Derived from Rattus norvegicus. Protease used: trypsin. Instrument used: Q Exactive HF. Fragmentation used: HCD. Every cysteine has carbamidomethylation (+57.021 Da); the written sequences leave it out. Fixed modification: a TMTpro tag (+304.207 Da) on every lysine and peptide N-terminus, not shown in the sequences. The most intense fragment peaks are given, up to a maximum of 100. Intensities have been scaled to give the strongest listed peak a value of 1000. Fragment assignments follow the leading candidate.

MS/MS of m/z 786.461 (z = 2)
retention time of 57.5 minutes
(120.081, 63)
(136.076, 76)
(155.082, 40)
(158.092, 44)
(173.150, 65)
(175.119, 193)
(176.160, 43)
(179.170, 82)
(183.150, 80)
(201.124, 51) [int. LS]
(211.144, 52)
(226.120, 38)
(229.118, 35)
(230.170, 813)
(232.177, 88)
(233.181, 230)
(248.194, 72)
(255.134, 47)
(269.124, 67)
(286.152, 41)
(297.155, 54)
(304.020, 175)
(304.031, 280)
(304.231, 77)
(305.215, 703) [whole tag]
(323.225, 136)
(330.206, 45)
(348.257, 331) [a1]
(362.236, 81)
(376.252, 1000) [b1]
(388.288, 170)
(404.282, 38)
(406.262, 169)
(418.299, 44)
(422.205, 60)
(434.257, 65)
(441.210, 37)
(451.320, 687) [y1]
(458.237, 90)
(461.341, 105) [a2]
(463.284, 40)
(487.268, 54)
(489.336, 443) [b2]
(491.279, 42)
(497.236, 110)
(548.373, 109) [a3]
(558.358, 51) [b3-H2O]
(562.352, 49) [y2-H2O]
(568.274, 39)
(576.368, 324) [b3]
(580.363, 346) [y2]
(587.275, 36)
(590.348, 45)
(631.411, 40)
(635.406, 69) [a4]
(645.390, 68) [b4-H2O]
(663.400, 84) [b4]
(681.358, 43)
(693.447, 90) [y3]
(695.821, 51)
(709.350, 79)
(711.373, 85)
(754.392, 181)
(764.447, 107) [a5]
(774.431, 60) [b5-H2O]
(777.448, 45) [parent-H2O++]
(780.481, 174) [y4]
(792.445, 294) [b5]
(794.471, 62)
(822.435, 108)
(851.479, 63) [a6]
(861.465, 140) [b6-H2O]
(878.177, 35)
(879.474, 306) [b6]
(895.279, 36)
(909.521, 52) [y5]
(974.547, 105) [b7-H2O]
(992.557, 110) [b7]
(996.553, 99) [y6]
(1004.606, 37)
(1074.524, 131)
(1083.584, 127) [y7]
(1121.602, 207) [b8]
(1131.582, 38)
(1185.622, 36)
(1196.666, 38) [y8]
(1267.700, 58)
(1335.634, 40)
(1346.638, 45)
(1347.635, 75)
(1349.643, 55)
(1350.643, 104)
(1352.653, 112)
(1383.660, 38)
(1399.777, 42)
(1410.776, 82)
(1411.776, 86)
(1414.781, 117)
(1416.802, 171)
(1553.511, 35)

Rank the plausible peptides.
ALSSESIEK
Confidence: 99%